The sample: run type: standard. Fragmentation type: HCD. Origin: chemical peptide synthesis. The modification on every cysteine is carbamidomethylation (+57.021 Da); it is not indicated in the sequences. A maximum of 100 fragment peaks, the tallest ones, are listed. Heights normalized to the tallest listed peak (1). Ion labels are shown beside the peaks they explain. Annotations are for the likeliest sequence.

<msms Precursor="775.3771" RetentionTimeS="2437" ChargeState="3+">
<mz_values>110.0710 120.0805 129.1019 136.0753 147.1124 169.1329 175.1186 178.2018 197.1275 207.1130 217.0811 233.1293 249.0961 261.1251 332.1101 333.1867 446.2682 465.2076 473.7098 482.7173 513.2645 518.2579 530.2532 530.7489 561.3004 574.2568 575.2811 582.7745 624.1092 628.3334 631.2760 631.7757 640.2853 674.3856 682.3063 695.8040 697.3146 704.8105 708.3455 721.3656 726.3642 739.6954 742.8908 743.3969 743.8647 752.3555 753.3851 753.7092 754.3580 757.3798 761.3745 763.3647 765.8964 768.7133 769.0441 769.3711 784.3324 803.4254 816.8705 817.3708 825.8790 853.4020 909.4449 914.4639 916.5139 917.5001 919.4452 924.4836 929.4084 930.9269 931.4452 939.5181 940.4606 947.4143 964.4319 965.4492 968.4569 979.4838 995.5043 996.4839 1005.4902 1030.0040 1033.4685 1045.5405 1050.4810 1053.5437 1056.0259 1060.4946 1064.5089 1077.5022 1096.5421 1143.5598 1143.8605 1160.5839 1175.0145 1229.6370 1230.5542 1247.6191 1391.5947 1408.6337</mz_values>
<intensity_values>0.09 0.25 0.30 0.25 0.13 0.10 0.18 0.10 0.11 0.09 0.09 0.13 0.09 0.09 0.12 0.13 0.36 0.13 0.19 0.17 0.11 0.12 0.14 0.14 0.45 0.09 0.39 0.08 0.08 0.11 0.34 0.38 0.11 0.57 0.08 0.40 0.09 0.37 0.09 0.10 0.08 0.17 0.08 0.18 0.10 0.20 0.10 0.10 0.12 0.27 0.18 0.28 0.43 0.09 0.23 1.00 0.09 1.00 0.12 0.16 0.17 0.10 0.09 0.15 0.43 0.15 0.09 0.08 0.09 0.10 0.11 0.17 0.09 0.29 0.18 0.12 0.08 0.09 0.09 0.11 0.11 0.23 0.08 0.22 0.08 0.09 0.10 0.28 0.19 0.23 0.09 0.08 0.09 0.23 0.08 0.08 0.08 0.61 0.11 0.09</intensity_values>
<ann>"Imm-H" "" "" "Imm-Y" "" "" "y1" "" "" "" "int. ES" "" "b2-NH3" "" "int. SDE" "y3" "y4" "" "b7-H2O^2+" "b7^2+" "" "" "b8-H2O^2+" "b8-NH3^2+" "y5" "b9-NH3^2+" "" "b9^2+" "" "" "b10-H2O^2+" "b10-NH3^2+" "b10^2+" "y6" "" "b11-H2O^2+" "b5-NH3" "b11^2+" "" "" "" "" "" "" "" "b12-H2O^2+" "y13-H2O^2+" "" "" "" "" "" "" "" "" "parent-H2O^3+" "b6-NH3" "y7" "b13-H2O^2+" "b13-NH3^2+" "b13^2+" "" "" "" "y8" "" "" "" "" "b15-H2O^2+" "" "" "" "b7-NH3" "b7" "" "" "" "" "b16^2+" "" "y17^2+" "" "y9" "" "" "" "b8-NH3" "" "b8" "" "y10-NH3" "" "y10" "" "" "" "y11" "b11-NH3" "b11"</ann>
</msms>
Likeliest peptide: QHYRESYISDELELDLASR [0.99]
Mods: none | Theoretical neutral mass: 2323.1081 Da | Matched intensity: 60% | Bonds covered: 12 of 18